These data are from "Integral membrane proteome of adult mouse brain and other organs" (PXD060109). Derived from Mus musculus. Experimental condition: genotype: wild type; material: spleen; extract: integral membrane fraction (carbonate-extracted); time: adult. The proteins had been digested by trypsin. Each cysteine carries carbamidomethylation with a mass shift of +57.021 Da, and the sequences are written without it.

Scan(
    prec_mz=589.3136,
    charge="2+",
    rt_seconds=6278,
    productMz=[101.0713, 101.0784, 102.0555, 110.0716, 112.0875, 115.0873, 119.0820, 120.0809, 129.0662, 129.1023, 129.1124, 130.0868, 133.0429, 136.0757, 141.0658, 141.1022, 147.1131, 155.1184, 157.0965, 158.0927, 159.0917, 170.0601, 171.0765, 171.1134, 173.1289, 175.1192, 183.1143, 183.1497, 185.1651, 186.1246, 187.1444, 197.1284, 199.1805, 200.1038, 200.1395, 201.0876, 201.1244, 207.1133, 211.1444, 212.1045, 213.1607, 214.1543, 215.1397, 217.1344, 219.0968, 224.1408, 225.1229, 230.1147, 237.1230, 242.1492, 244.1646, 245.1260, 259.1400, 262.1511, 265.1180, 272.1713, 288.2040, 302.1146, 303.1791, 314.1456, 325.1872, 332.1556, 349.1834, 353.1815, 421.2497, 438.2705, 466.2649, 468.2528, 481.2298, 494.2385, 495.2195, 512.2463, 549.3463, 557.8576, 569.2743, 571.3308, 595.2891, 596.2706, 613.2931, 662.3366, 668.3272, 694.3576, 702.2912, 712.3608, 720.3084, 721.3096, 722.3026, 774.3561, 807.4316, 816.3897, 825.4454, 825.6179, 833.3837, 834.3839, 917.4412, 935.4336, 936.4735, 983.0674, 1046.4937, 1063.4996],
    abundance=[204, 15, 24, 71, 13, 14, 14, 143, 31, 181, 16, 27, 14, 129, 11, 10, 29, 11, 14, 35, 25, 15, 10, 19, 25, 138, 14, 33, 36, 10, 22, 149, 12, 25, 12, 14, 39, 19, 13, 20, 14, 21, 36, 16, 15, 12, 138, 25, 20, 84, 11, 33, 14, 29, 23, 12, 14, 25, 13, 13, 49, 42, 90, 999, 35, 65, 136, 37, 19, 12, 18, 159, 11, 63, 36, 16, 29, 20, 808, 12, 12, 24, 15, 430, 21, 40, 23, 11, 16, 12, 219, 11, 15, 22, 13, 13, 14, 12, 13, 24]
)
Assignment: [Gln->pyro-Glu]-QLQLVTYSSR, probability 99%
Modified residues: cyclisation to pyroglutamate on the N-terminus
Elemental formula: C52H84N14O17
Precursor error: -1.1 ppm
Share of listed intensity explained: 74%
Cleavages seen: 8 of 9
Protein: Beta-1,4 N-acetylgalactosaminyltransferase 1 (B4galnt1, Q09200)
Location: 219-228
Organism: Mus musculus
Neutral mass: 1176.613 Da
Order not fixed by the main ion series: Q1-L2
Peak labels: Q immonium 101.0713 | R-NH3 immonium 112.0875 | R immonium 129.1124 | Y immonium 136.0757 | y(1)-NH3+ 158.0927 | int. VT-CO 173.1289 | y(1)+ 175.1192 | int. VT-H2O 183.1143 | int. LV-CO 185.1651 | a(2)+ 197.1284 | int. VT 201.1244 | b(2)-H2O+ 207.1133 | int. LV 213.1607 | int. LQ-CO 214.1543 | b(2)+ 225.1229 | int. TY-CO 237.1230 | int. LQ 242.1492 | y(2)-NH3+ 245.1260 | y(2)+ 262.1511 | int. TY 265.1180 | a(3)+ 325.1872 | y(3)-NH3+ 332.1556 | y(3)+ 349.1834 | b(3)+ 353.1815 | a(4)+ 438.2705 | b(4)+ 466.2649 | y(8)-H2O++ 468.2528 | y(4)-H2O+ 494.2385 | y(4)-NH3+ 495.2195 | y(4)+ 512.2463 | y(5)-NH3+ 596.2706 | y(5)+ 613.2931 | y(6)-H2O+ 694.3576 | y(6)+ 712.3608 | y(7)-H2O+ 807.4316 | y(7)+ 825.4454 | y(8)-NH3+ 936.4735